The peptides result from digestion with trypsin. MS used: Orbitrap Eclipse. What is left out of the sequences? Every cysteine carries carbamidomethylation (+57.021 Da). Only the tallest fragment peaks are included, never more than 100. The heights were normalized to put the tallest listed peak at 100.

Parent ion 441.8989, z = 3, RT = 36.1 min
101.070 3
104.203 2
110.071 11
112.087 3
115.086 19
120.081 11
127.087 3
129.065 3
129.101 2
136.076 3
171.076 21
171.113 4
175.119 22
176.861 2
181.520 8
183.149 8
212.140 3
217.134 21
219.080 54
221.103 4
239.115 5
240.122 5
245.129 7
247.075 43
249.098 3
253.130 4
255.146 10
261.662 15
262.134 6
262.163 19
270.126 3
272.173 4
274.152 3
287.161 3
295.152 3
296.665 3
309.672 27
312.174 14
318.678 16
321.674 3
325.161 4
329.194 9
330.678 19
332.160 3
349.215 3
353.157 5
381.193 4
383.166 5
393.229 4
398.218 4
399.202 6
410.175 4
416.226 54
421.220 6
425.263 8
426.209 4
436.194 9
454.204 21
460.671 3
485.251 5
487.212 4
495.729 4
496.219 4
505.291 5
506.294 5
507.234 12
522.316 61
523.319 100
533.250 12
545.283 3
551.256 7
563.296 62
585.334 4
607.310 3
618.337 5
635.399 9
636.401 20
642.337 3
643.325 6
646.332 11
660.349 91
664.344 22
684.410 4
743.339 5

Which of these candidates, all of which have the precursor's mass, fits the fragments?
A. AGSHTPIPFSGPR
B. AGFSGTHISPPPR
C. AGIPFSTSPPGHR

A, AGSHTPIPFSGPR.

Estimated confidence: 99%
Matched peaks: {"101.07": "a2", "110.07": "imm H", "112.09": "imm R-NH3", "120.08": "imm F", "129.07": "b2", "175.12": "y1", "255.15": "y2-NH3", "272.17": "y2", "321.67": "y6-H2O²⁺", "325.16": "a4", "329.19": "y3", "330.68": "y6²⁺", "332.16": "internal PFS", "353.16": "b4", "383.17": "internal GSHT", "398.22": "y4-H2O", "399.20": "y4-NH3", "416.23": "y4", "426.21": "a5", "436.19": "b5-H2O", "454.20": "b5", "533.25": "b6-H2O", "545.28": "y5-H2O", "551.26": "b6", "563.30": "y5", "642.34": "y6-H2O", "643.33": "y6-NH3", "646.33": "b7-H2O", "660.35": "y6", "664.34": "b7"}